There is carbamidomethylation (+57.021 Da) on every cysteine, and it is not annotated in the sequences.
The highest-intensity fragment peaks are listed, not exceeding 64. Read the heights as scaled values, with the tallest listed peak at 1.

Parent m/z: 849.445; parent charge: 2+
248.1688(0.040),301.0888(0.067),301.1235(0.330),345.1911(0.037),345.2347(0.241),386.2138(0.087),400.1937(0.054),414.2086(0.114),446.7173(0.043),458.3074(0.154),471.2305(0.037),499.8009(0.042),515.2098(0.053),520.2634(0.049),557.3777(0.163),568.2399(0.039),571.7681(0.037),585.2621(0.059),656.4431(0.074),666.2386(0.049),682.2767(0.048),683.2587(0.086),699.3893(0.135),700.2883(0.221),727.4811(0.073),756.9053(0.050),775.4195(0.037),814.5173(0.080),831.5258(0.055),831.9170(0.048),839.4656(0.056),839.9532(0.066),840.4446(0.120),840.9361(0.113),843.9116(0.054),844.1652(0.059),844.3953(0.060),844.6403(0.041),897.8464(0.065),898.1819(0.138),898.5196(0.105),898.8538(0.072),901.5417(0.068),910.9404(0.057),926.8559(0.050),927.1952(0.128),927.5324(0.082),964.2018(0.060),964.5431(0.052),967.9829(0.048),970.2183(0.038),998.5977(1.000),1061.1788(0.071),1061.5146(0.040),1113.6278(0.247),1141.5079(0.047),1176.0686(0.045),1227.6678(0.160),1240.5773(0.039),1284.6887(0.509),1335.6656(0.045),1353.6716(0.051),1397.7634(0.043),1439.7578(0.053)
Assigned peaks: 458.3074 y4 | 557.3777 y5 | 656.4431 y6 | 727.4811 y7 | 814.5173 y8 | 901.5417 y9 | 998.5977 y10 | 499.8009 y10++ | 1113.6278 y11 | 1227.6678 y12 | 1284.6887 y13 | 1397.7634 y14 | 699.3893 y14++ | 756.9053 y15++ | 585.2621 b6 | 700.2883 b7 | 1141.5079 b12 | 1240.5773 b13 | 1353.6716 b14 | 568.2399 b6-NH3 | 682.2767 b7-H2O | 683.2587 b7-NH3 | 840.4446 parent-H2O++ | 840.9361 parent-NH3++
Best hit: ANDLGNDPSSAVVIGIR - 99%
Theoretical neutral mass: 1696.8744 Da; Cleavages seen: 13 of 16; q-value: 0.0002; Source protein: ATP-dependent 6-phosphofructokinase (pfk1, O42938); Protein positions: 880-896; Protein's organism: Schizosaccharomyces pombe; Precursor neutral mass: 1696.875 Da

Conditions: Derived from Schizosaccharomyces pombe. Protease used: trypsin. Instrument: LTQ Orbitrap Elite; fragmentation: HCD.